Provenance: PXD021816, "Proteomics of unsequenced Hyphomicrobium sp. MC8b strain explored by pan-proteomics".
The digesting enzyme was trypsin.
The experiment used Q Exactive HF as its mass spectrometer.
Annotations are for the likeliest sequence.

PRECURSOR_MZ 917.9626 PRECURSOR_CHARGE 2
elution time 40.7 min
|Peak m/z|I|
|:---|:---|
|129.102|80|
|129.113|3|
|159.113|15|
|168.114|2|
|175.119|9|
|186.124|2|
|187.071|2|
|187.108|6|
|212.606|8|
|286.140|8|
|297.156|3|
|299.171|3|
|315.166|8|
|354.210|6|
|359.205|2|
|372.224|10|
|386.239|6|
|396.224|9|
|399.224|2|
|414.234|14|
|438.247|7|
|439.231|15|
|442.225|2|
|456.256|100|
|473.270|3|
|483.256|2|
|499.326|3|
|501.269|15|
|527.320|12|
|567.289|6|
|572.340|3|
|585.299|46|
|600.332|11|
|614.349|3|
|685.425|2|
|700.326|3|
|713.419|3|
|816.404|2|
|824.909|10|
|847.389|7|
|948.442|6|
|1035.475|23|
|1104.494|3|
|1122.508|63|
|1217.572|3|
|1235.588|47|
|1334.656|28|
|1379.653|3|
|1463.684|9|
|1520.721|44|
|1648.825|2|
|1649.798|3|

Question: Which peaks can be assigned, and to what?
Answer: Imm-R = 129.11; a2 = 159.11; y1 = 175.12; int. KG = 186.12; int. GE = 187.07; b2 = 187.11; int. GEV = 286.14; int. KGE-H2O = 297.16; int. KGE = 315.17; b4-H2O = 354.21; y3 = 359.21; b4 = 372.22; int. GEVI = 399.22; int. VKGE = 414.23; y4-H2O = 438.25; y4-NH3 = 439.23; y4 = 456.26; a5 = 473.27; b5-H2O = 483.26; b5 = 501.27; y5-H2O = 567.29; a6 = 572.34; y5 = 585.30; b6 = 600.33; a7 = 685.43; y6 = 700.33; b7 = 713.42; y15-NH3++ = 816.40; y15++ = 824.91; y7 = 847.39; y8 = 948.44; y9 = 1035.48; y10-H2O = 1104.49; y10 = 1122.51; y11-H2O = 1217.57; y11 = 1235.59; y12 = 1334.66; b13 = 1379.65; y13 = 1463.68; y14 = 1520.72; y15 = 1648.83

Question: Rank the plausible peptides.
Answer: SVKGEVISSTFDEPPSR
Match confidence: firm, 99%
Next best: none